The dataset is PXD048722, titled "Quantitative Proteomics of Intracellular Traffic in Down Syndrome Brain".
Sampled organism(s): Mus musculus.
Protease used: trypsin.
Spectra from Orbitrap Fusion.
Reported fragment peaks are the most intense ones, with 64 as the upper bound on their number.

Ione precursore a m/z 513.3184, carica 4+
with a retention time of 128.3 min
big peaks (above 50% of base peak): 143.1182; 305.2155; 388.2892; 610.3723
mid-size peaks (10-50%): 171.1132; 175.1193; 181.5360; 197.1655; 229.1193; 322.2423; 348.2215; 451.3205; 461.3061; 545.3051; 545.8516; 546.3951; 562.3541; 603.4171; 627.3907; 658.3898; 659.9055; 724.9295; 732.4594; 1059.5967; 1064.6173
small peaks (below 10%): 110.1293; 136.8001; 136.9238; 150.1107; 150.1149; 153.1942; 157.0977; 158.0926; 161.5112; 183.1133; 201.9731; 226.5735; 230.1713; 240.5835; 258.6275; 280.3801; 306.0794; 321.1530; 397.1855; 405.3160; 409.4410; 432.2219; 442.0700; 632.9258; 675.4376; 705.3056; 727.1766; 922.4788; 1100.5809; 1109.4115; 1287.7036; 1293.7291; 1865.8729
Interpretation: GLK[TMTpro]EVEK[TMTpro]LIQER
Confidence: almost certain
Molecular formula: C79[13C]14H162N20[15N]4O26; Precursor mass error: +0.1 ppm; Backbone bonds with an ion: 9 of 11; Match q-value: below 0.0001; Source protein: Creatine kinase U-type, mitochondrial (Ckmt1, P30275); Position in protein: 290-301; Protein's organism: Mus musculus
Ions assigned:
- 143.1182: a2
- 158.0926: y1-NH3
- 171.1132: b2
- 175.1193: y1
- 305.2155: tag ion
- 432.2219: y3
- 545.3051: y4
- 545.8516: y6 2+
- 603.4171: b3
- 610.3723: y7 2+
- 627.3907: y10 3+
- 658.3898: y5
- 659.9055: y8 2+
- 675.4376: int. LK[TMTpro]E
- 732.4594: b4